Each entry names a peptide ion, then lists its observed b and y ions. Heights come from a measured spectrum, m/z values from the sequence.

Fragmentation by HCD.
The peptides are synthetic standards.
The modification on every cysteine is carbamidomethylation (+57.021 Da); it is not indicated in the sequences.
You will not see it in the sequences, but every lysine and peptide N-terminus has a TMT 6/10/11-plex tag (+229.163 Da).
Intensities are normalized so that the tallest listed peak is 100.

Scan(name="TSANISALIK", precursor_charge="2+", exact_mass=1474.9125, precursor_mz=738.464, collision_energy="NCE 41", msms=[(603.330,100,"b4"),(376.276,88,"y1"),(803.446,46,"b6"),(874.483,41,"b7"),(418.250,40,"b2"),(331.218,38,"b1"),(489.360,38,"y2"),(489.287,33,"b3"),(716.414,32,"b5"),(760.513,28,"y5"),(987.567,25,"b8"),(602.444,22,"y3"),(673.481,16,"y4"),(1100.651,7,"b9"),(873.597,5,"y6"),(1145.709,5,"y9"),(1058.677,2,"y8")])

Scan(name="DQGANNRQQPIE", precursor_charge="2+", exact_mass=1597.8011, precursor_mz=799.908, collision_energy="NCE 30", msms=[(345.197,100,"b1"),(726.381,83,"b11++"),(621.313,81,"b9++"),(358.197,67,"y3"),(669.839,28,"b10++"),(473.256,24,"b2"),(1254.619,23,"y11"),(493.254,22,"b7++"),(557.284,18,"b8++"),(601.314,14,"b4"),(715.357,12,"b5"),(1126.560,12,"y10"),(1241.618,10,"b9"),(261.145,9,"y2"),(829.400,8,"b6"),(530.277,7,"b3"),(770.416,7,"y6"),(486.256,6,"y4"),(884.458,5,"y7"),(998.501,4,"y8"),(1113.560,4,"b8"),(614.314,3,"y5"),(985.501,3,"b7"),(1069.538,3,"y9"),(148.060,2,"y1")])

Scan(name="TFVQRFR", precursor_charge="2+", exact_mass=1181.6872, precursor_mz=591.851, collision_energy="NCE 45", msms=[(478.286,100,"b2"),(175.119,90,"y1"),(577.355,68,"b3"),(331.218,55,"b1"),(705.413,38,"b4"),(322.187,30,"y2"),(852.484,12,"y6"),(431.261,8,"b5++")])

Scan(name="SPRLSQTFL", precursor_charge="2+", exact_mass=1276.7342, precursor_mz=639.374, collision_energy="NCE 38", msms=[(573.827,100,"b8++"),(500.293,92,"b7++"),(279.170,69,"y2"),(317.202,64,"b1"),(961.547,47,"y8"),(449.769,42,"b6++"),(385.740,23,"b5++"),(999.578,18,"b7"),(132.102,16,"y1"),(898.531,12,"b6"),(770.472,10,"b5"),(432.751,7,"y7++"),(570.356,7,"b3"),(380.218,5,"y3"),(342.224,4,"b4++"),(1146.647,4,"b8"),(864.494,3,"y7")])

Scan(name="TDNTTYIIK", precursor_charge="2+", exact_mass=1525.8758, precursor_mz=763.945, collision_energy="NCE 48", msms=[(446.245,100,"b2"),(376.276,64,"y1"),(560.288,39,"b3"),(762.383,36,"b5"),(489.360,33,"y2"),(661.335,31,"b4"),(331.218,28,"b1"),(925.446,18,"b6"),(602.444,10,"y3"),(765.507,4,"y4"),(1038.531,4,"b7")])

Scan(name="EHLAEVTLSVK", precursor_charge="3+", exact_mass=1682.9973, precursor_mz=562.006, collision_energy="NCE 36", msms=[(405.221,100,"b5++"),(496.272,90,"b2"),(562.376,78,"y3"),(340.700,51,"b4++"),(376.276,42,"y1"),(305.182,30,"b3++"),(475.344,29,"y2"),(776.508,28,"y5"),(809.435,28,"b5"),(675.460,25,"y4"),(680.393,21,"b4"),(609.356,20,"b3"),(454.756,16,"b6++"),(505.279,9,"b7++"),(561.821,8,"b8++"),(908.504,8,"b6"),(248.639,7,"b2++"),(875.576,5,"y6"),(359.213,4,"b1"),(1009.552,2,"b7"),(1004.619,1,"y7")])

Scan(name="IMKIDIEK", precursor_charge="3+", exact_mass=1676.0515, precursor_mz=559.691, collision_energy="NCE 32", msms=[(530.335,100,"b5++"),(618.402,52,"y3"),(667.910,18,"y7++"),(343.254,11,"b1"),(733.429,10,"y4"),(376.276,9,"y1"),(416.280,7,"b3++"),(472.822,7,"b4++"),(505.318,7,"y2"),(602.389,6,"y6++"),(586.878,5,"b6++"),(651.399,4,"b7++"),(846.513,4,"y5"),(474.295,3,"b2"),(1059.664,2,"b5")])

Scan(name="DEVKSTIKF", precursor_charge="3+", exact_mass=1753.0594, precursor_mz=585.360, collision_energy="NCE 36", msms=[(705.442,100,"y8++"),(523.344,74,"y2"),(640.921,72,"y7++"),(474.240,70,"b2"),(824.508,70,"y5"),(559.827,58,"b6++"),(616.369,55,"b7++"),(345.197,54,"b1"),(591.387,44,"y6++"),(465.787,43,"b4++"),(636.428,37,"y3"),(509.303,30,"b5++"),(737.476,30,"y4"),(573.308,28,"b3"),(1231.730,13,"b7"),(1118.646,12,"b6"),(166.086,8,"y1")])

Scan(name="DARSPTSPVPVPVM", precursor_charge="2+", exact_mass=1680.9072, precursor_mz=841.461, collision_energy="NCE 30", msms=[(668.875,100,"b11++"),(346.180,92,"y3"),(669.366,45,"y13++"),(570.814,36,"b9++"),(619.341,34,"b10++"),(766.935,28,"b13++"),(1336.742,28,"b11"),(1140.621,25,"b9"),(1337.725,15,"y13"),(542.301,13,"y5"),(717.401,10,"b12++"),(345.197,8,"b1"),(249.127,7,"y2"),(472.754,5,"b7++"),(944.500,3,"b7"),(150.058,2,"y1"),(521.280,2,"b8++"),(572.335,2,"b3"),(659.367,2,"b4"),(445.248,1,"y4"),(738.422,1,"y7"),(857.468,1,"b6")])

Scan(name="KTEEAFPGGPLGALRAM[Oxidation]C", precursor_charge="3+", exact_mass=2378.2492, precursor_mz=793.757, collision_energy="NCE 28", msms=[(582.837,100,"b6++"),(608.302,48,"y12++"),(509.303,33,"b5++"),(688.385,19,"b9++"),(1215.597,19,"y12"),(1164.667,18,"b6"),(473.784,13,"b4++"),(659.874,9,"b8++"),(1017.598,7,"b5"),(409.263,6,"b3++"),(502.754,6,"y9++"),(631.363,6,"b7++"),(681.836,6,"y13++"),(1004.502,6,"y9"),(1118.545,4,"y11"),(179.048,3,"y1"),(531.265,3,"y10++"),(821.964,3,"b12++"),(857.482,3,"b13++"),(1061.523,3,"y10"),(553.222,1,"y4"),(666.306,1,"y5"),(736.911,1,"b10++"),(907.449,1,"y8"),(946.561,1,"b4")])